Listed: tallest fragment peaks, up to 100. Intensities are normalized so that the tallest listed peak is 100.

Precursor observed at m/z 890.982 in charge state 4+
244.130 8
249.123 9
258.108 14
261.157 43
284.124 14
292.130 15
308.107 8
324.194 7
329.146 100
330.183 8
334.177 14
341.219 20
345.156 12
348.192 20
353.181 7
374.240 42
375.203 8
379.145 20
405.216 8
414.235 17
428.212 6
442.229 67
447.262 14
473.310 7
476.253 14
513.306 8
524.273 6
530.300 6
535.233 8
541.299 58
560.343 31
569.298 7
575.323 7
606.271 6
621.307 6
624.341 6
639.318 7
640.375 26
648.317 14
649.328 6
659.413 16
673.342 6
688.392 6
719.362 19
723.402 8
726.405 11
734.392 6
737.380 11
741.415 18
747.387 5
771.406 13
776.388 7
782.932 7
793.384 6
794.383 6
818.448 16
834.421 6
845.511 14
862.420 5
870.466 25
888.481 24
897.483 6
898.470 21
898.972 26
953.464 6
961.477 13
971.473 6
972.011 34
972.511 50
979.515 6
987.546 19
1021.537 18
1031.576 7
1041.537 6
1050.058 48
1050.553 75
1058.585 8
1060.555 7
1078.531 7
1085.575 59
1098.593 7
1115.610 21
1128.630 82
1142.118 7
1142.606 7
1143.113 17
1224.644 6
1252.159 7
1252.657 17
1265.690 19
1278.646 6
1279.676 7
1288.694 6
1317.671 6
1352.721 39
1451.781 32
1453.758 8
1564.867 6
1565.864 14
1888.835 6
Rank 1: AEQLVVTFVAGYIAGVFC(cam)AIVSHPADSVVSVLNK
P(correct): 99%
Elemental formula: C163H258N40O47S
Calculated monoisotopic mass: 3559.8749 Da
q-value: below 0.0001
From protein: Solute carrier family 25 member 3 (Slc25a3, Q8VEM8)
Protein positions: 255-288
Taxon: Mus musculus
Measured neutral mass: 3559.899 Da
Assigned peaks: 244.130 = y2-NH3, 249.123 = TF internal, 258.108 = EQ internal, 261.157 = y2, 284.124 = PAD internal, 292.130 = AGY internal, 308.107 = FC(cam) internal, 329.146 = b3, 330.183 = VTF-H2O internal, 334.177 = GYI internal, 341.219 = QLV internal, 348.192 = VTF internal, 374.240 = y3, 375.203 = FVAG internal, 379.145 = FC(cam)A internal, 405.216 = AGYI internal, 414.235 = a4, 442.229 = b4, 447.262 = VVTF internal, 473.310 = y4, 513.306 = a5, 524.273 = b5-NH3, 541.299 = b5, 560.343 = y5, 569.298 = PADSVV internal, 624.341 = y12-H2O 2+, 640.375 = b6, 659.413 = y6, 723.402 = b7-H2O, 726.405 = y14 2+, 741.415 = b7, 782.932 = y15 2+, 818.448 = y16 2+, 845.511 = y8, 870.466 = b8-H2O, 888.481 = b8, 898.470 = y17 2+, 898.972 = y17 2+ isotope, 972.011 = y18 2+, 972.511 = y18 2+ isotope, 987.546 = b9, 1021.537 = y19 2+, 1031.576 = y10, 1041.537 = y20-NH3 2+, 1050.058 = y20 2+, 1050.553 = y20 2+ isotope, 1058.585 = b10, 1085.575 = y21 2+, 1098.593 = b11-NH3, 1115.610 = b11, 1128.630 = y11, 1142.118 = y22 2+, 1252.159 = y24 2+, 1252.657 = y24 2+ isotope, 1265.690 = y12, 1352.721 = y13, 1451.781 = y14, 1564.867 = y15

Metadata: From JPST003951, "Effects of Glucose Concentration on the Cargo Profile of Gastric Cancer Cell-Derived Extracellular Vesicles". The biological source of the sample is Mus musculus. The sample: strain: GAN-KP gastric cancer cells; material: extracellular vesicles from conditioned medium. The proteins underwent trypsin digestion. The peptides were measured on Q Exactive.